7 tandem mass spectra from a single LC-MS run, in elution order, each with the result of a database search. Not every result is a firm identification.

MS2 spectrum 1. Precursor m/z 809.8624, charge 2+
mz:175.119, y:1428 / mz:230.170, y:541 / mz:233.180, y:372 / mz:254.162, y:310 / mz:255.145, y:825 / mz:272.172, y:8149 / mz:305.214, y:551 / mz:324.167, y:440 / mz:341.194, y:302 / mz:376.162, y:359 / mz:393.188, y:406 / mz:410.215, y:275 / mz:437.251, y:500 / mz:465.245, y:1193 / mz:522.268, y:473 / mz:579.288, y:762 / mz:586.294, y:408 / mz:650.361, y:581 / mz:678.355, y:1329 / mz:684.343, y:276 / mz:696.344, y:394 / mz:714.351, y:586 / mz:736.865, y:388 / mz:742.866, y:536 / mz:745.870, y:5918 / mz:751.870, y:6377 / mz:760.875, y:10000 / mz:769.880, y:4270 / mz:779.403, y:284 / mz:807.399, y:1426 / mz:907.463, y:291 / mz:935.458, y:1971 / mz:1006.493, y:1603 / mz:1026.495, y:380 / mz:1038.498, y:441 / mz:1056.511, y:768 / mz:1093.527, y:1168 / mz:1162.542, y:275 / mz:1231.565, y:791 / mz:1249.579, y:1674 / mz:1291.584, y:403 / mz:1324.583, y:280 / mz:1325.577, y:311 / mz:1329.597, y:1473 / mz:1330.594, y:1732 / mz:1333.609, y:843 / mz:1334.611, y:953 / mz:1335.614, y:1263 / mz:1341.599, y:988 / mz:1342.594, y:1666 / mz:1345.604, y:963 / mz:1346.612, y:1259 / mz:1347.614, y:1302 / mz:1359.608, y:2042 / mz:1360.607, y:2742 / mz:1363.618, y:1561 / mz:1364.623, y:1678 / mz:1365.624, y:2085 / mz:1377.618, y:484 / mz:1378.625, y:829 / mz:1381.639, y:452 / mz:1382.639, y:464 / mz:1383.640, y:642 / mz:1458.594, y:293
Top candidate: [TMTpro]-C[Carbamidomethyl]GGVEQASSS[Phospho]PR 95%
Mods: a TMTpro tag on the N-terminus, carbamidomethylation on C1 and phosphorylation on S10
Ions assigned: 175.119 -> y1, 254.162 -> y2-H2O, 255.145 -> y2-NH3, 272.172 -> y2, 305.214 -> tag ion, 341.194 -> y3-H3PO4, 437.251 -> a1, 465.245 -> b1, 522.268 -> b2, 579.288 -> b3, 586.294 -> y6-H3PO4, 650.361 -> a4, 678.355 -> b4, 714.351 -> y7-H3PO4, 760.875 -> p-H3PO4++, 779.403 -> a5, 807.399 -> b5, 907.463 -> a6, 935.458 -> b6, 1006.493 -> b7, 1056.511 -> y11-H3PO4, 1093.527 -> b8, 1162.542 -> b9-H2O, 1249.579 -> b10-H3PO4

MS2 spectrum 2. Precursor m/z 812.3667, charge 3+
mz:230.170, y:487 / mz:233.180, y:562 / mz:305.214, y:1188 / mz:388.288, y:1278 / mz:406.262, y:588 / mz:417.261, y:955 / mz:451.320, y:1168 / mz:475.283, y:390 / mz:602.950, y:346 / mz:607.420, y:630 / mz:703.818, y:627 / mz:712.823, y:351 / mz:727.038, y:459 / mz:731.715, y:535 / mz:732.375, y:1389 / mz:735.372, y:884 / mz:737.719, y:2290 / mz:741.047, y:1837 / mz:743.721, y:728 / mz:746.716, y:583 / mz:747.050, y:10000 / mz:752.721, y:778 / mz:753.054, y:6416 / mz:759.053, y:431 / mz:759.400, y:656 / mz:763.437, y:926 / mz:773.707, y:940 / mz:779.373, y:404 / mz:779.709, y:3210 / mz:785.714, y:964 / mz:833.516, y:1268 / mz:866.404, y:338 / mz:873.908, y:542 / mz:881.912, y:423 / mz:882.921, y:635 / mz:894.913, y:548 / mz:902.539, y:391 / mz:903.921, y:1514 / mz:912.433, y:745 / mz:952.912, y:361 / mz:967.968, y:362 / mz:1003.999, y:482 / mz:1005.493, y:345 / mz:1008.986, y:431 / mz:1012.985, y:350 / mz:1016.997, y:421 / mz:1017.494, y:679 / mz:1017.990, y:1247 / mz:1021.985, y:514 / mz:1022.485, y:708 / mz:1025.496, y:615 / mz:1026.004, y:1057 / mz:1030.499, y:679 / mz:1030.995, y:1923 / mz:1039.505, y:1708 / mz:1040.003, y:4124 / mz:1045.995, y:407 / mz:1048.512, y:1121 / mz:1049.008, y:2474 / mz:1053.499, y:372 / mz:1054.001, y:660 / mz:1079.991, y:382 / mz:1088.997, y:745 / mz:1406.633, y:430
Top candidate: [TMTpro]-TS[Phospho]C[Carbamidomethyl]SGSGERES[Phospho]PERK[TMTpro] 60%; or [TMTpro]-TSC[Carbamidomethyl]S[Phospho]GSGERES[Phospho]PERK[TMTpro] 25%
The fragments leave the site open.
Ions assigned (first sequence): 305.214 -> tag ion, 406.262 -> b1, 417.261 -> y4++, 451.320 -> y1, 475.283 -> b2-H3PO4, 607.420 -> y2, 759.400 -> y11-H3PO4++, 779.373 -> b5-H3PO4, 779.709 -> p-H3PO4+++, 833.516 -> y4, 866.404 -> b6-H3PO4, 902.539 -> y5-H3PO4

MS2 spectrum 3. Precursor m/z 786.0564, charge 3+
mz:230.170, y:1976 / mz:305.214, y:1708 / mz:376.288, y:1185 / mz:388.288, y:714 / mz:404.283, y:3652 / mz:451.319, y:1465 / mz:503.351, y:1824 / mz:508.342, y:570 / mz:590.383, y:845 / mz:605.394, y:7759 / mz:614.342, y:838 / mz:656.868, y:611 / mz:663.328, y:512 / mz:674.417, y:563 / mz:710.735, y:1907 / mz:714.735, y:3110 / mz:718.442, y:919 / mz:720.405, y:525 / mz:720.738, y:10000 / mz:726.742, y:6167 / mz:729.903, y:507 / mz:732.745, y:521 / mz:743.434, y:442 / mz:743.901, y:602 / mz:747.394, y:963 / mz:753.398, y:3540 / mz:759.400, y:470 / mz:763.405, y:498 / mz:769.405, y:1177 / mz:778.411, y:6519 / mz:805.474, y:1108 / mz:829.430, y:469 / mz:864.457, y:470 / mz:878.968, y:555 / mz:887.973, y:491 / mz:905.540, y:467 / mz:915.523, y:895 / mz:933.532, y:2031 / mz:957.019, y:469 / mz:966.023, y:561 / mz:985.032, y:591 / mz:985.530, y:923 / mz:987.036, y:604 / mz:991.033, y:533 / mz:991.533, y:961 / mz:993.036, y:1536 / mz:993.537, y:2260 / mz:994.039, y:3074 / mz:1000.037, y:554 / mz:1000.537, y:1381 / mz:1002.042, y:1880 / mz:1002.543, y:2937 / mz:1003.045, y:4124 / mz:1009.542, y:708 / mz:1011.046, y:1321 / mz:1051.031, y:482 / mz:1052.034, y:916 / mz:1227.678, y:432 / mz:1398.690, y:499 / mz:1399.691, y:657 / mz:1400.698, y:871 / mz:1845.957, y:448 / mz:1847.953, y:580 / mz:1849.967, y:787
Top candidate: [TMTpro]-VVSQSQPGS[Phospho]RSSS[Phospho]PGK[TMTpro] 70%; or [TMTpro]-VVSQSQPGSRSS[Phospho]S[Phospho]PGK[TMTpro] 15%; or [TMTpro]-VVSQSQPGSRS[Phospho]SS[Phospho]PGK[TMTpro] 10%
The fragments leave the site open.
Ions assigned (first sequence): 305.214 -> tag ion, 376.288 -> a1, 404.283 -> b1, 451.319 -> y1, 503.351 -> b2, 508.342 -> y2, 590.383 -> b3, 605.394 -> y3, 656.868 -> b10-H3PO4++, 663.328 -> y10-H3PO4++, 674.417 -> y4-H3PO4, 718.442 -> b4, 743.901 -> b12-H3PO4++, 753.398 -> p-H3PO4+++, 805.474 -> b5, 905.540 -> a6, 915.523 -> b6-H2O, 933.532 -> b6

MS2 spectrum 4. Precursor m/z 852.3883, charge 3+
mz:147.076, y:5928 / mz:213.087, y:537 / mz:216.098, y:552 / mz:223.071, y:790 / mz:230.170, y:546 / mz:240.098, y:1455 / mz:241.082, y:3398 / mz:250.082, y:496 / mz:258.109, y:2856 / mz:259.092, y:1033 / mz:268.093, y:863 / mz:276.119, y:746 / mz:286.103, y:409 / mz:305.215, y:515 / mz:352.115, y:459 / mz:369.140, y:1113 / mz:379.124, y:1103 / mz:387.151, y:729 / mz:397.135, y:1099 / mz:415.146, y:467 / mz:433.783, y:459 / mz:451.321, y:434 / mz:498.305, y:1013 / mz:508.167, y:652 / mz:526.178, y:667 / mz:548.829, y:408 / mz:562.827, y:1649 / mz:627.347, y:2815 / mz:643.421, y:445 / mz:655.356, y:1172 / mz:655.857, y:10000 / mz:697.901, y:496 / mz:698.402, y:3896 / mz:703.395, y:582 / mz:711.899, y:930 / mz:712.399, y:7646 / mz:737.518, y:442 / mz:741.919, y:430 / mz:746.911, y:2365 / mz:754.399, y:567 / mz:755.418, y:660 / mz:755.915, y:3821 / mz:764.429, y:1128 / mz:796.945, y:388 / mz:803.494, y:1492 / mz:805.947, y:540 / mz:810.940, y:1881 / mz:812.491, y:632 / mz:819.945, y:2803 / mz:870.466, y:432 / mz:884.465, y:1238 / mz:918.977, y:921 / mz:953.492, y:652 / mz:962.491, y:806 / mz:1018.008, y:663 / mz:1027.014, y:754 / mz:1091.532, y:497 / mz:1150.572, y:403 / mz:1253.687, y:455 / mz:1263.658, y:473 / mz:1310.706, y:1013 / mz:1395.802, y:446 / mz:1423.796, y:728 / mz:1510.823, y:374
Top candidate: [TMTpro]-K[TMTpro]EEEDDY[Phospho]EAASDFYR 65%; or [TMTpro]-K[TMTpro]EEEDDYEAASDFY[Phospho]R 20%
The fragments leave the site open.
Ions assigned (first sequence): 305.215 -> tag ion, 433.783 -> b2++, 498.305 -> b3++, 562.827 -> b4++, 737.518 -> b1

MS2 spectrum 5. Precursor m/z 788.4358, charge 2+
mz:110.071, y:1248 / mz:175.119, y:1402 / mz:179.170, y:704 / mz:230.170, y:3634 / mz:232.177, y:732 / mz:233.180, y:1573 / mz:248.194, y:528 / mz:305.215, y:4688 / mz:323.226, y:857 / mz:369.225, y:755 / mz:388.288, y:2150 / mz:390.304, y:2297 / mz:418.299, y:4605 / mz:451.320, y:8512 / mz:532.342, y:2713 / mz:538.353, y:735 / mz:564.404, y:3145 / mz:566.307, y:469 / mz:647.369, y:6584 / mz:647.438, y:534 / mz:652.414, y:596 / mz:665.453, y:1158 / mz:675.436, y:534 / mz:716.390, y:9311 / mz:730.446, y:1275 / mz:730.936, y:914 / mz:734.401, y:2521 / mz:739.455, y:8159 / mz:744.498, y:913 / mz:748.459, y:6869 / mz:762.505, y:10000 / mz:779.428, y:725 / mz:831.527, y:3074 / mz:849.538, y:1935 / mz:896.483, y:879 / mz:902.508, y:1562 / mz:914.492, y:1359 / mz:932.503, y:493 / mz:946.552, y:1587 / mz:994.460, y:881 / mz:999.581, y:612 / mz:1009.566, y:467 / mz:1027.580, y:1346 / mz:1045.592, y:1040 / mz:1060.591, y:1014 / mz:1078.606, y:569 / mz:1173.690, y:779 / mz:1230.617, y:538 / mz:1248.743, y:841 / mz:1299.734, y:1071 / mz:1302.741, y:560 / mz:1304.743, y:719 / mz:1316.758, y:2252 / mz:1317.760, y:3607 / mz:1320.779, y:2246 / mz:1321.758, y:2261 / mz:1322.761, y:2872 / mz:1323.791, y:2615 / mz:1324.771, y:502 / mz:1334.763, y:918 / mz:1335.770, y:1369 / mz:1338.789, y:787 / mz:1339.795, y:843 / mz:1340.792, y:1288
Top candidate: [TMTpro]-LNDS[Phospho]PTLK[TMTpro] 98%
Mods: a TMTpro tag on the N-terminus, phosphorylation on S4 and a TMTpro tag on K8
Ions assigned: 305.215 -> tag ion, 390.304 -> a1, 418.299 -> b1, 451.320 -> y1, 532.342 -> b2, 564.404 -> y2, 647.369 -> b3, 647.438 -> y3-H2O, 665.453 -> y3, 716.390 -> b4-H3PO4, 744.498 -> y4-H2O, 762.505 -> y4, 779.428 -> p-H2O++, 831.527 -> y5-H3PO4, 914.492 -> b6-H3PO4, 946.552 -> y6-H3PO4, 994.460 -> b6-H2O, 1027.580 -> b7-H3PO4, 1060.591 -> y7-H3PO4

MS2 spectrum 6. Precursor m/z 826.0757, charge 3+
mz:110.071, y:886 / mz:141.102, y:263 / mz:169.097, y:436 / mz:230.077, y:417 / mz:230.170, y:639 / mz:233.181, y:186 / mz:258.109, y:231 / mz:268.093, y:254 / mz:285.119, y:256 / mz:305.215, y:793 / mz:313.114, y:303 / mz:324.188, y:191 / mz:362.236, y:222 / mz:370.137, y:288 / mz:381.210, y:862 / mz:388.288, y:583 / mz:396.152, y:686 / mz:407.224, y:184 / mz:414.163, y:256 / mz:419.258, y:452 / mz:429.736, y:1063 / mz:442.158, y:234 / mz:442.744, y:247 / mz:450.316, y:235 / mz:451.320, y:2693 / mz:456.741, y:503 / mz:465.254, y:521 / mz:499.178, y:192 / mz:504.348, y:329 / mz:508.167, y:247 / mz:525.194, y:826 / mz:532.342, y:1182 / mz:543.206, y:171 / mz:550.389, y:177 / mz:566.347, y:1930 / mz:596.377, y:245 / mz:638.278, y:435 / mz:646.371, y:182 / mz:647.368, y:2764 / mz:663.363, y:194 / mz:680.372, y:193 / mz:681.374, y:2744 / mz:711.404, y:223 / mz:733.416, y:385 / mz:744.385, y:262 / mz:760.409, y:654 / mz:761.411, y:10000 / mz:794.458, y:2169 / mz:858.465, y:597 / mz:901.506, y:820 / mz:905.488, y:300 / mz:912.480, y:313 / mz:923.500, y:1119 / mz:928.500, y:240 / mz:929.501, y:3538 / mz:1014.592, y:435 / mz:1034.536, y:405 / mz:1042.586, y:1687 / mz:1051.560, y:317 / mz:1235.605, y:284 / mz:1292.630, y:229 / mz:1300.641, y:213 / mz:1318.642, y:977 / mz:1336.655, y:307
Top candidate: [TMTpro]-GGIDNPAITS[Phospho]DQELDDK[TMTpro] 70%; or [TMTpro]-GGIDNPAIT[Phospho]SDQELDDK[TMTpro] 25%
The fragments leave the site open.
Ions assigned (first sequence): 141.102 -> PA-CO internal, 169.097 -> PA internal, 230.077 -> DN internal, 258.109 -> QE internal, 305.215 -> tag ion, 362.236 -> b1, 419.258 -> b2, 451.320 -> y1, 504.348 -> a3, 532.342 -> b3, 566.347 -> y2, 647.368 -> b4, 663.363 -> y3-H2O, 681.374 -> y3, 733.416 -> a5, 744.385 -> b5-NH3, 761.411 -> b5, 794.458 -> y4, 858.465 -> b6, 901.506 -> a7, 905.488 -> y5-H2O, 912.480 -> b7-NH3, 923.500 -> y5, 929.501 -> b7, 1014.592 -> a8, 1034.536 -> y6-NH3, 1042.586 -> b8, 1051.560 -> y6, 1235.605 -> y8-H3PO4, 1292.630 -> b10-H2O, 1336.655 -> y9-H3PO4

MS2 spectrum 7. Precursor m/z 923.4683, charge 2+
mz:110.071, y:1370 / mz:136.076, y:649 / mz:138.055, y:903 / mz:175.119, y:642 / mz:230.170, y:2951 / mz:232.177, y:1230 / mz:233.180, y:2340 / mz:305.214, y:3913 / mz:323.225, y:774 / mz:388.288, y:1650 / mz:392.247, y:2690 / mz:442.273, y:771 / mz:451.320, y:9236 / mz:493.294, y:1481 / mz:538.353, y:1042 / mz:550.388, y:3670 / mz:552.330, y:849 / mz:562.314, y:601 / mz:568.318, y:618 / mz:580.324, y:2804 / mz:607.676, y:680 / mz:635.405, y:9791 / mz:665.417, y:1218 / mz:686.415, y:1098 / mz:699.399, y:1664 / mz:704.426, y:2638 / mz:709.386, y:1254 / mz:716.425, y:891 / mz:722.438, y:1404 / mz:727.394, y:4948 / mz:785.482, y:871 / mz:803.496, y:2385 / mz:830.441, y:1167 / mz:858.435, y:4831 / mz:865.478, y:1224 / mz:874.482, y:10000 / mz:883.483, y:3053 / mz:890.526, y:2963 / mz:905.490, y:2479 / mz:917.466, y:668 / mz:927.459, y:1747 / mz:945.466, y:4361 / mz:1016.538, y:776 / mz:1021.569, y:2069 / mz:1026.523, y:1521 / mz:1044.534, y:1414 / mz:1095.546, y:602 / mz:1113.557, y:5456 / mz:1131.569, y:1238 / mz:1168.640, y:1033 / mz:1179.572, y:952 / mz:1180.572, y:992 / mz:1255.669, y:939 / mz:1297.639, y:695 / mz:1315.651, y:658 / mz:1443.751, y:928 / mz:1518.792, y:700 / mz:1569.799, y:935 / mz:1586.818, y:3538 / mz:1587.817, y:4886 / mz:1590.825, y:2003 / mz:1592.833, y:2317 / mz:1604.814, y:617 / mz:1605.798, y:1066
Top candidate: [TMTpro]-STSFMSVS[Phospho]PSK[TMTpro] 99%
Mods: a TMTpro tag on the N-terminus, phosphorylation on S8 and a TMTpro tag on K11
Ions assigned: 305.214 -> tag ion, 392.247 -> b1, 451.320 -> y1, 493.294 -> b2, 538.353 -> y2, 552.330 -> a3, 562.314 -> b3-H2O, 580.324 -> b3, 635.405 -> y3, 699.399 -> a4, 704.426 -> y4-H3PO4, 709.386 -> b4-H2O, 727.394 -> b4, 803.496 -> y5-H3PO4, 830.441 -> a5, 858.435 -> b5, 874.482 -> p-H3PO4++, 890.526 -> y6-H3PO4, 927.459 -> b6-H2O, 945.466 -> b6, 1016.538 -> a7, 1021.569 -> y7-H3PO4, 1026.523 -> b7-H2O, 1044.534 -> b7, 1113.557 -> b8-H3PO4, 1168.640 -> y8-H3PO4, 1255.669 -> y9-H3PO4, 1297.639 -> b10-H3PO4

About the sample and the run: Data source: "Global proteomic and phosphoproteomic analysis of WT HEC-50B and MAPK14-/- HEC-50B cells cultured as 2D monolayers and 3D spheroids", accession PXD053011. The specimen is from Homo sapiens. Sample details: strain: HEC-50B; material: cells; time: 12 days culture; extract: phosphopeptides (Fe-NTA enrichment); mixed conditions: wild type and MAPK14 knockout, 2D monolayer and 3D spheroid; fraction: 4. Enzyme: trypsin. Note that the data were acquired on Orbitrap Exploris 480 with HCD fragmentation.